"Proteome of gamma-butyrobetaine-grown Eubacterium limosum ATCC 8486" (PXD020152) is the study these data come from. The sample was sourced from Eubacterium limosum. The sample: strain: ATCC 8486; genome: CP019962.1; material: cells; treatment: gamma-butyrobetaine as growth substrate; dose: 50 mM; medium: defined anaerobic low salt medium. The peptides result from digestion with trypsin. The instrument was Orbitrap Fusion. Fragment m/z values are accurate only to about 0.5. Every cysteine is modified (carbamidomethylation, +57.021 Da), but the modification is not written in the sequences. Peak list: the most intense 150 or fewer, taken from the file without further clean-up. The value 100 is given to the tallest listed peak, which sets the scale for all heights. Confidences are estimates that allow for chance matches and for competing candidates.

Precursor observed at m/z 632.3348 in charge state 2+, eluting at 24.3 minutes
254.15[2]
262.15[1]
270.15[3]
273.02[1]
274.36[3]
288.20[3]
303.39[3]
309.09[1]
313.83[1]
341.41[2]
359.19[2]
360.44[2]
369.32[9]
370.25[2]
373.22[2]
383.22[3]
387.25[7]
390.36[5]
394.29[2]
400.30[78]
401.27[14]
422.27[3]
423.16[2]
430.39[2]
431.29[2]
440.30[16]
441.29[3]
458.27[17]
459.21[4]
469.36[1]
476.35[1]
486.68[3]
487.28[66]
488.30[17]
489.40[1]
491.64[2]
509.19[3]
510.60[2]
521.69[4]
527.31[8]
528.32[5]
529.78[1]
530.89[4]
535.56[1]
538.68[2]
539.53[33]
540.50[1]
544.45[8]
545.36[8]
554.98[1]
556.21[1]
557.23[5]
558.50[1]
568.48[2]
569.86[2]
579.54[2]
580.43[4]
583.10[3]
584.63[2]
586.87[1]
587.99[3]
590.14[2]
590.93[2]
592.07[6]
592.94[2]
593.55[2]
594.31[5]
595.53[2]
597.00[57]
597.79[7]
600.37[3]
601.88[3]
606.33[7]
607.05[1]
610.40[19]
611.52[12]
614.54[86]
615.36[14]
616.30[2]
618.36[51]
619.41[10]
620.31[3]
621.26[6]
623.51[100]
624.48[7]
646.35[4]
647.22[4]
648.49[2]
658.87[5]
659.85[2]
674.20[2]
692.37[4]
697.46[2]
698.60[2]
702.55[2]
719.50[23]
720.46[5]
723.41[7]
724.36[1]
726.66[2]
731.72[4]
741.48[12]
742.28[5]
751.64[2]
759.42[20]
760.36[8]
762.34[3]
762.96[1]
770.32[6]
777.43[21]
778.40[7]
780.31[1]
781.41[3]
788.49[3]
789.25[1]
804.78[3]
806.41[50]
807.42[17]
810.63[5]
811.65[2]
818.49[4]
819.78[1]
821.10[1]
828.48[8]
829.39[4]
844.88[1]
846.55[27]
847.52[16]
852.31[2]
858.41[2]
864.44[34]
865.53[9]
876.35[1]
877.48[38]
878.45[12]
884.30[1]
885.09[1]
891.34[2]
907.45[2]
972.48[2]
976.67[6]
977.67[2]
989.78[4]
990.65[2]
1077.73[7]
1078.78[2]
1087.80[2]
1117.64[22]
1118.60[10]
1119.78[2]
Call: SVTVASTMSPGVK, firm
Molecular formula: C53H94N14O19S
Matched intensity: 58%
Backbone bonds with an ion: 9 of 12
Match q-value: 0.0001
Protein: Large ribosomal subunit protein uL1 (rplA, A0AAC9W2D1)
Residues the ladder does not order: S1-V2, P10-V12
Fragment ions:
270.15 → b3-H2O
288.20 → b3
369.32 → b4-H2O
383.22 → y4-NH3
387.25 → b4
400.30 → y4
401.27 → y4 isotope
440.30 → b5-H2O
458.27 → b5
459.21 → b5 isotope
487.28 → y5
488.30 → y5 isotope
527.31 → b6-H2O
539.53 → y11++
545.36 → b6
600.37 → y6-H2O
618.36 → y6
619.41 → y6 isotope
623.51 → precursor-H2O++
646.35 → b7
719.50 → y7
720.46 → y7 isotope
759.42 → b8-H2O
760.36 → b8-H2O isotope
777.43 → b8
778.40 → b8 isotope
788.49 → y8-H2O
806.41 → y8
807.42 → y8 isotope
864.44 → b9
865.53 → b9 isotope
877.48 → y9
878.45 → y9 isotope
1117.64 → b12
1118.60 → b12 isotope